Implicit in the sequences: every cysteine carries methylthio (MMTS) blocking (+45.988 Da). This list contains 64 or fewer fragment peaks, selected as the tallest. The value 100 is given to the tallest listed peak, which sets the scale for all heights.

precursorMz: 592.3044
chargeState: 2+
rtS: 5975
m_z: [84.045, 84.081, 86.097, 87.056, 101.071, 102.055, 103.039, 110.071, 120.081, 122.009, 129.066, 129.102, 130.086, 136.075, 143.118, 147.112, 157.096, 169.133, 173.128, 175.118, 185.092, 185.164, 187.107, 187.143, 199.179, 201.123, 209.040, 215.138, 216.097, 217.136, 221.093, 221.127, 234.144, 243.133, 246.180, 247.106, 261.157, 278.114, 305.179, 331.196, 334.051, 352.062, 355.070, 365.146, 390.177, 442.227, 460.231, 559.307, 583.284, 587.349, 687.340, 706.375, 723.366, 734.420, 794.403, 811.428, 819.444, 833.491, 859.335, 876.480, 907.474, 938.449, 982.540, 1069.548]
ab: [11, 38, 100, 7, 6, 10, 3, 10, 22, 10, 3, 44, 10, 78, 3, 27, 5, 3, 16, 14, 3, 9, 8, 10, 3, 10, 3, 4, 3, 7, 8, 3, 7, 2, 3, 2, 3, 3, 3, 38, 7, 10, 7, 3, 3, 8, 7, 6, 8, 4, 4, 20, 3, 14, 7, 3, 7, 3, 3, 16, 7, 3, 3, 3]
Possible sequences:
- SGYGLFVEPSK (firm, 99%)
Modified residues: none
Error: +1.8 ppm
Explained intensity: 65%
Organism: Saccharomyces cerevisiae
Residues the ladder does not order: S1-Y3, V7-E8
Assigned peaks:
* 84.045 = E-H2O immonium
* 84.081 = K-NH3 immonium
* 86.097 = L/I immonium
* 102.055 = E immonium
* 120.081 = F immonium
* 129.102 = y1-H2O
* 130.086 = y1-NH3
* 136.075 = Y immonium
* 147.112 = y1
* 157.096 = int PS-CO
* 185.092 = int PS
* 221.093 = int GY
* 234.144 = y2
* 261.157 = int LF
* 278.114 = int GYG
* 331.196 = y3
* 365.146 = b4
* 442.227 = y4-H2O
* 559.307 = y5
* 706.375 = y6
* 876.480 = y8

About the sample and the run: The sample originates from Saccharomyces cerevisiae. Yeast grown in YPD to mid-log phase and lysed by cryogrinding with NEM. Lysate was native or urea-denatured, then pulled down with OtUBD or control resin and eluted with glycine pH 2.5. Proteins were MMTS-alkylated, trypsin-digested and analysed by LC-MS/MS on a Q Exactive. The sample: material: whole cell lysate, affinity pulldown eluate; medium: YPD; time: mid-exponential phase. Proteins were cut into peptides with trypsin. Spectra from Q Exactive.